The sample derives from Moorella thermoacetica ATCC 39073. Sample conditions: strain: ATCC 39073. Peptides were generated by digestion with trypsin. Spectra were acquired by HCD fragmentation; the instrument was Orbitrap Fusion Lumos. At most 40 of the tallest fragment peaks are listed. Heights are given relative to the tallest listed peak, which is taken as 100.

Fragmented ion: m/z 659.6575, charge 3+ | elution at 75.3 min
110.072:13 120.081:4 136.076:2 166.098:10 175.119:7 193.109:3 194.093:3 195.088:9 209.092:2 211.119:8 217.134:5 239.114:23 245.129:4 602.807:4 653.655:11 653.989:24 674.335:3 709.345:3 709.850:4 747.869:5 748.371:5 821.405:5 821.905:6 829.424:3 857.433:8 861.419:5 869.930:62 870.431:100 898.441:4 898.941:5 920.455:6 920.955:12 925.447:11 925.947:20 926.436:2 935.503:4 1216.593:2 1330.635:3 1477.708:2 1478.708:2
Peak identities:
  175.12 y1 +R
  857.43 y6
  674.34 y10++
  747.87 y11++ +F
  821.41 y12++ +F
  869.93 y13++ +P
  920.46 y14++ +T
  239.11 b2 +HT
  1216.59 y9-NH3
  1330.64 y10-NH3
  1477.71 y11-NH3
  861.42 y13-NH3++
  211.12 a2
  653.66 precursor-H2O+++
  653.99 precursor-NH3+++
  217.13 int(PF-CO)
  245.13 int(PF)
  110.07 imm. H
  120.08 imm. F
  136.08 imm. Y
  748.37 y11++ M+1
  821.91 y12++ M+1
  870.43 y13++ M+1
  920.96 y14++ M+1
  1478.71 y11-NH3 M+1
Candidate sequences:
- HTPFFNGYRPQFYFR - 0.99
Formula: C97H125N25O21
Precursor error: +1.3 ppm
Share of listed intensity explained: 79%
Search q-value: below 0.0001
Neutral mass: 1975.951 Da